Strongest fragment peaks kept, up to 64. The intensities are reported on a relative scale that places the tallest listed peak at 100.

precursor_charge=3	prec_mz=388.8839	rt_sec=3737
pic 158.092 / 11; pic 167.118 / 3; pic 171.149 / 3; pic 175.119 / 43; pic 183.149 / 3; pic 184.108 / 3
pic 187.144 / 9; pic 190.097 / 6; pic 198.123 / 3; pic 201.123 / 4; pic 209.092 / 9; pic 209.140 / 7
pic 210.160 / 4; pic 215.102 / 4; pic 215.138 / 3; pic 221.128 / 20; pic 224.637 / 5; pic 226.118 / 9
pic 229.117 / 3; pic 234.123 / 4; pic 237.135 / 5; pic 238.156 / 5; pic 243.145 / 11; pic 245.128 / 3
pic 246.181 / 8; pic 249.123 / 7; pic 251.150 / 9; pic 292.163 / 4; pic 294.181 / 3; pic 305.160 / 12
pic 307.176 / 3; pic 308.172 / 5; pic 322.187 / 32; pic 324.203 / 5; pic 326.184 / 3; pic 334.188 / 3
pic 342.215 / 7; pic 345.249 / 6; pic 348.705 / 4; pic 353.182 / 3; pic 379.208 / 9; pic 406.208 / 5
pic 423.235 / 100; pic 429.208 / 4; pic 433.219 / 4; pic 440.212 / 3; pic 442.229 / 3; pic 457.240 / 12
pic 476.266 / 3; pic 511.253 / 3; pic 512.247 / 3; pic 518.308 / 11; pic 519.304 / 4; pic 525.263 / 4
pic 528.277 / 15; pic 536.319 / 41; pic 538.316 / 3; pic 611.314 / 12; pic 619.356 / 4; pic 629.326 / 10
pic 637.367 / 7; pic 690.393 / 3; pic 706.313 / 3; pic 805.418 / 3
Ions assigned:
175.119	y1
322.187	y2
423.235	y3
536.319	y4
637.367	y5
308.172	y8³⁺
243.145	b2
342.215	b3
457.240	b4
528.277	b5
629.326	b6
158.092	y1-NH3
305.160	y2-NH3
406.208	y3-NH3
518.308	y4-H2O
619.356	y5-H2O
690.393	y6-H2O
805.418	y7-H2O
226.118	b2-NH3
324.203	b3-H2O
440.212	b4-NH3
511.253	b5-NH3
611.314	b6-H2O
187.144	internal TL-CO
215.102	internal VD
215.138	internal TL
221.128	internal TF-CO
249.123	internal TF
Candidate: NKVDATLTFR (confident)
Mods: none; Elemental formula: C51H85N15O16; Theoretical neutral mass: 1163.6299 Da; Intensity explained: 72%; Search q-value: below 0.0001; Residues the ladder does not order: N1-K2

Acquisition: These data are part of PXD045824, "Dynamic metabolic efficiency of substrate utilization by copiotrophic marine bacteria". The study covers Alteromonas macleodii and Ruegeria pomeroyi DSS-3. Sample details: strain: DSS-3; material: cells; medium: acetate. Digested with trypsin. The measurements were made on Orbitrap Fusion.